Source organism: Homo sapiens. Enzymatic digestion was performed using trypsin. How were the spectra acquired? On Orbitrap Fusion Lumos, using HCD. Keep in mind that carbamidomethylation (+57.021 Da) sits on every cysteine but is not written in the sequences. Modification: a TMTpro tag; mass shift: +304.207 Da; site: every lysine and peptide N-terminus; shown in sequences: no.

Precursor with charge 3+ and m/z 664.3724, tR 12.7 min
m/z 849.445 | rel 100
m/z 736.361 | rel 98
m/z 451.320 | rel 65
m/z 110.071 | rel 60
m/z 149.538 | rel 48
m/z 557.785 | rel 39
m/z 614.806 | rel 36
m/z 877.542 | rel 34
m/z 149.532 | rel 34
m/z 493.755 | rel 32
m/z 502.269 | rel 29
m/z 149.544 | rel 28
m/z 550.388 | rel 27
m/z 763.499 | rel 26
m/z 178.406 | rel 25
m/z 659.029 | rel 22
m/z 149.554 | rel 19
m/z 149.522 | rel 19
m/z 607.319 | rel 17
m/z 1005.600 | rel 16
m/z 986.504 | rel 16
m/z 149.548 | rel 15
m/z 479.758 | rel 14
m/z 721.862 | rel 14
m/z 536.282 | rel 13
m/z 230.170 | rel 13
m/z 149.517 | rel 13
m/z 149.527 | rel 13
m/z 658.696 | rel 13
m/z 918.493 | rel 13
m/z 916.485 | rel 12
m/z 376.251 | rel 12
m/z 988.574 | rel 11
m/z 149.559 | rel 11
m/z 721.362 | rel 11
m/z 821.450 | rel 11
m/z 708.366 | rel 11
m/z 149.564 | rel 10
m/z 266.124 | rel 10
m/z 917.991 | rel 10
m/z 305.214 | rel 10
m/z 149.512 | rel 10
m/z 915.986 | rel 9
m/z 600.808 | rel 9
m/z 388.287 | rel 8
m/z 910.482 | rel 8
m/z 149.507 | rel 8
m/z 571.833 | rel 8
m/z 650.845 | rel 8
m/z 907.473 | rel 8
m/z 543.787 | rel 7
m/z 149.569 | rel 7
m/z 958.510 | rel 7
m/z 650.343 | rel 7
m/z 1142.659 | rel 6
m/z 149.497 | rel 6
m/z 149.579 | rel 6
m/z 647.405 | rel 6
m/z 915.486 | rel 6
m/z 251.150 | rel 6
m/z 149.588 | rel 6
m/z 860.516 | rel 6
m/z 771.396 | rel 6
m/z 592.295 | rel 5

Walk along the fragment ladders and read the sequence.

At charge 3+, a precursor m/z of 664.3724 gives a neutral mass of 1990.095 Da.

y series | from C-terminus | start H2O + H+ (19.018):
y1 451.320: +432.302 = K(+304.21)
y2 550.388: +99.068 = V
y4 763.499: +213.111 = possibly G + R, or N + V (order not shown)
y5 877.542: +114.043 = N
y6 1005.600: +128.058 = Q
y7 1142.659: +137.059 = H
How far from the last y ion to MH+? 848.44 = a gap of unknown composition

With a proton (1.007) as the starting point, the b ladder from the N-terminus reads:
b1 376.251: +375.244 = A with the terminal +304.21
b2 536.282: +160.031 = C(+57.02)
b3 607.319: +71.037 = A
b4 736.361: +129.042 = E
b5 849.445: +113.084 = L/I
b6 986.504: +137.059 = H

So far the sequence reads ACAELHQN<gap 213.111>VK, with masses in place of the unread parts. L = Leu or Ile.

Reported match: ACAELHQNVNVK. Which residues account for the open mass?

Gap 213.111 -> VN (213.111)
Peptide mass: 1990.092 Da (calculated).

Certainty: very high, 99%
Assignments:
110.071 imm. H
251.150 internal LH
266.124 internal HQ
305.214 tag ion
376.251 b_1
451.320 y_1
493.755 b_6++
536.282 b_2
550.388 y_2
557.785 b_7++
571.833 y_7++
607.319 b_3
614.806 b_8++
647.405 y_3-NH3
658.696 precursor-NH3+++
659.029 precursor-NH3+++ 13C
708.366 a_4
721.362 b_10++
721.862 b_10++ 13C
736.361 b_4
763.499 y_4
821.450 a_5
849.445 b_5
860.516 y_5-NH3
877.542 y_5
958.510 a_6
986.504 b_6
988.574 y_6-NH3
1005.600 y_6
1142.659 y_7